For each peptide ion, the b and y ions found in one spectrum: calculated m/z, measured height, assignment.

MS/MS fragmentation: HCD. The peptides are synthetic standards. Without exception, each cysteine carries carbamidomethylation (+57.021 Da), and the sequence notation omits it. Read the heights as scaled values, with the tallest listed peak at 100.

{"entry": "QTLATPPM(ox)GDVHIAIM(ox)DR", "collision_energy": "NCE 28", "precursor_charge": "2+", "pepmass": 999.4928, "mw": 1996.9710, "peak_list": [[175.119, 7, "y1"], [230.114, 8, "b2"], [343.198, 3, "b3"], [414.235, 7, "b4"], [515.282, 10, "b5"], [550.265, 2, "y4"], [621.302, 8, "y5"], [742.355, 100, "y13^2+"], [792.879, 11, "y14^2+"], [828.398, 4, "y15^2+"], [871.445, 4, "y7"], [884.940, 4, "y16^2+"], [970.514, 2, "y8"], [1386.650, 3, "y12"], [1483.703, 29, "y13"]]}

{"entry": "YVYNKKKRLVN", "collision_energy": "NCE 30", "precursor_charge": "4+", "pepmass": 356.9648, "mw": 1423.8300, "peak_list": [[133.061, 31, "y1"], [263.139, 13, "b2"], [388.240, 23, "y9^3+"], [421.263, 18, "y10^3+"], [443.303, 14, "y7^2+"], [500.325, 47, "y8^2+"], [501.314, 12, "y4"], [581.856, 100, "y9^2+"], [629.409, 10, "y5"], [757.504, 17, "y6"], [885.599, 5, "y7"]]}

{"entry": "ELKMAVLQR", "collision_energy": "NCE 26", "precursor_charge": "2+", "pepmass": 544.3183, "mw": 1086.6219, "peak_list": [[175.119, 10, "y1"], [243.134, 6, "b2"], [303.178, 6, "y2"], [371.229, 6, "b3"], [416.262, 26, "y3"], [423.255, 68, "y7^2+"], [479.797, 32, "y8^2+"], [502.269, 13, "b4"], [515.330, 26, "y4"], [573.307, 3, "b5"], [586.367, 77, "y5"], [717.408, 100, "y6"], [845.503, 26, "y7"]]}

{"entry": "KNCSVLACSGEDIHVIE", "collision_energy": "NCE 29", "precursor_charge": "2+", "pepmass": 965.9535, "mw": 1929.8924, "peak_list": [[148.060, 3, "y1"], [243.145, 4, "b2"], [261.145, 2, "y2"], [403.176, 5, "b3"], [490.208, 4, "b4"], [497.272, 17, "y4"], [589.276, 13, "b5"], [610.356, 7, "y5"], [661.279, 6, "b12^2+"], [702.360, 13, "b6"], [773.397, 15, "b7"], [786.351, 100, "b14^2+"], [835.885, 62, "b15^2+"], [892.427, 20, "b16^2+"], [911.447, 5, "y8"], [998.479, 3, "y9"], [1158.510, 5, "y10"], [1229.547, 10, "y11"], [1321.551, 12, "b12"], [1342.631, 8, "y12"], [1434.635, 14, "b13"]]}

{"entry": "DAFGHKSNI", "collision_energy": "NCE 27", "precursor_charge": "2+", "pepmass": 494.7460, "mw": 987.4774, "peak_list": [[132.102, 9, "y1"], [187.071, 37, "b2"], [246.145, 7, "y2"], [299.669, 9, "y5^2+"], [328.180, 18, "y6^2+"], [333.177, 3, "y3"], [334.140, 10, "b3"], [372.177, 4, "b7^2+"], [391.161, 5, "b4"], [401.714, 100, "y7^2+"], [429.199, 24, "b8^2+"], [437.233, 28, "y8^2+"], [461.272, 23, "y4"], [528.220, 8, "b5"], [598.331, 24, "y5"], [655.352, 70, "y6"], [743.347, 10, "b7"], [802.421, 29, "y7"], [857.390, 11, "b8"]]}

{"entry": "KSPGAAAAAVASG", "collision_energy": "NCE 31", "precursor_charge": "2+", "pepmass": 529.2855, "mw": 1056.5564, "peak_list": [[163.071, 100, "y2"], [234.108, 33, "y3"], [313.187, 9, "b3"], [327.682, 14, "b8^2+"], [333.177, 5, "y4"], [363.201, 41, "b9^2+"], [404.214, 4, "y5"], [412.735, 29, "b10^2+"], [441.246, 4, "b5"], [448.253, 16, "b11^2+"], [475.251, 1, "y6"], [491.769, 8, "b12^2+"], [512.283, 10, "b6"], [583.320, 12, "b7"], [654.357, 22, "b8"], [725.394, 62, "b9"], [824.462, 65, "b10"], [895.500, 47, "b11"]]}

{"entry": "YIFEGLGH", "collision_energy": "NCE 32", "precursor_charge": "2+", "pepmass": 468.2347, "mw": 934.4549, "peak_list": [[156.077, 50, "y1"], [213.098, 59, "y2"], [277.155, 21, "b2"], [326.182, 8, "y3"], [330.161, 2, "y6^2+"], [383.204, 41, "y4"], [386.703, 11, "y7^2+"], [512.246, 20, "y5"], [659.315, 100, "y6"], [772.399, 32, "y7"]]}

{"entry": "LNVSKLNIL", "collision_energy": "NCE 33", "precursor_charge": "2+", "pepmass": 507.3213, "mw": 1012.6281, "peak_list": [[132.102, 23, "y1"], [228.134, 100, "b2"], [245.186, 9, "y2"], [327.203, 12, "b3"], [542.330, 18, "b5"], [600.408, 11, "y5"], [655.414, 29, "b6"], [687.440, 38, "y6"], [786.508, 33, "y7"], [882.541, 10, "b8"], [900.551, 17, "y8"]]}

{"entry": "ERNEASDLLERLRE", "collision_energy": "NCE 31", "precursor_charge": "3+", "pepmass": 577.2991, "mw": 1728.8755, "peak_list": [[148.060, 3, "y1"], [286.151, 3, "b2"], [287.177, 12, "y4^2+"], [401.670, 3, "b7^2+"], [417.246, 3, "y3"], [458.212, 1, "b8^2+"], [464.782, 100, "y7^2+"], [522.296, 1, "y8^2+"], [529.237, 4, "b4"], [565.812, 6, "y9^2+"], [601.330, 14, "y10^2+"], [657.326, 3, "b11^2+"], [665.852, 4, "y11^2+"], [722.873, 8, "y12^2+"], [802.333, 28, "b7"], [915.417, 4, "b8"], [1157.543, 1, "b10"]]}

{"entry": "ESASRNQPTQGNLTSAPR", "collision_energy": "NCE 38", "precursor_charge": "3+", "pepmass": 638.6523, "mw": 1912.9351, "peak_list": [[175.119, 11, "y1"], [217.082, 6, "b2"], [266.148, 2, "y5^2+"], [272.172, 21, "y2"], [343.209, 15, "y3"], [387.180, 2, "b7^2+"], [430.241, 51, "y4"], [486.231, 6, "b9^2+"], [531.289, 100, "y5"], [571.302, 3, "y11^2+"], [578.771, 1, "b11^2+"], [644.373, 21, "y6"], [645.295, 16, "b6"], [758.416, 25, "y7"], [770.403, 4, "y14^2+"], [773.354, 47, "b7"], [813.919, 12, "y15^2+"], [815.437, 78, "y8"], [849.438, 19, "y16^2+"], [870.406, 2, "b8"], [892.954, 7, "y17^2+"], [943.496, 47, "y9"], [971.454, 8, "b9"], [1044.543, 14, "y10"], [1099.513, 3, "b10"], [1141.596, 11, "y11"], [1156.534, 3, "b11"], [1270.577, 4, "b12"]]}

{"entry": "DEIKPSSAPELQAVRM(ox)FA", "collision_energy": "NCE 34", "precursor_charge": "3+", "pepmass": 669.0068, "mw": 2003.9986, "peak_list": [[237.123, 14, "y2"], [245.077, 87, "b2"], [320.168, 3, "y5^2+"], [358.161, 25, "b3"], [384.159, 5, "y3"], [414.709, 6, "b8^2+"], [419.716, 3, "y7^2+"], [463.235, 8, "b9^2+"], [476.258, 34, "y8^2+"], [486.256, 5, "b4"], [527.756, 12, "b10^2+"], [540.260, 46, "y4"], [583.309, 5, "b5"], [589.305, 19, "y10^2+"], [639.328, 56, "y5"], [670.341, 5, "b6"], [683.846, 3, "b13^2+"], [710.365, 100, "y6"], [760.382, 3, "y14^2+"], [811.431, 17, "b15^2+"], [824.430, 2, "y15^2+"], [828.410, 92, "b8"], [838.424, 66, "y7"], [884.949, 5, "b16^2+"], [951.508, 21, "y8"], [1054.505, 56, "b10"], [1080.551, 7, "y9"], [1167.589, 8, "b11"], [1177.603, 4, "y10"]]}